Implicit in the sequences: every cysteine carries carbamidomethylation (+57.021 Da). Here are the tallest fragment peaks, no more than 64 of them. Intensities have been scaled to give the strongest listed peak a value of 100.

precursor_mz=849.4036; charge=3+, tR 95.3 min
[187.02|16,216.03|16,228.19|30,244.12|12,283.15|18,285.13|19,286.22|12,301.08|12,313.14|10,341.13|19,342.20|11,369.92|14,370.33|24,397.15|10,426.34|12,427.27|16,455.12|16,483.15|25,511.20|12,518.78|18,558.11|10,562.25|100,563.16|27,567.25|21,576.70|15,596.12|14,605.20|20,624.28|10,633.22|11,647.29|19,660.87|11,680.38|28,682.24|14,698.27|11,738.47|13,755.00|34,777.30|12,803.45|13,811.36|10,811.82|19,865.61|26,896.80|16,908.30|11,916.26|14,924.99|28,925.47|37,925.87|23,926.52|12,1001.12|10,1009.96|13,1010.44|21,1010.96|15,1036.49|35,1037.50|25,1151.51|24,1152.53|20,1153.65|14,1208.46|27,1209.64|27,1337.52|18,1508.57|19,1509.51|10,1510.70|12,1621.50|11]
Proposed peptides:
- GGEGGGLGIGGLLGNEGN[+0.9840]GDSSKPSSGSK, 85%
PTMs: deamidation on N18 | Molecular formula: C102H168N32O44 | Precursor error: -0.1 ppm | Bonds covered: 13 of 28 | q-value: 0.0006 | Observed mass: 2545.189 Da
Marked peaks:
y6 562.25
y8 777.30
y11 1036.49
y11++ 518.78
y12 1151.51
y13 1208.46
y14 1337.52
y16 1508.57
y16++ 755.00
y17++ 811.36
y19++ 896.80
y20++ 924.99
y22++ 1010.44
b3 244.12
b4 301.08
b12 925.47
b15 1209.64
b18 1510.70
y22-H2O++ 1001.12
b4-H2O 283.15
b6-H2O 397.15
b8-H2O 567.25
b9-H2O 680.38
a3 or y2-H2O 216.03
b9 or b17++ 698.27
y6 iso1 563.16
y11 iso1 1037.50
y12 iso1 1152.53
y16 iso1 1509.51

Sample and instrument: The sample is from Mus musculus. The proteins underwent trypsin digestion. Fragment m/z values are accurate only to about 0.5.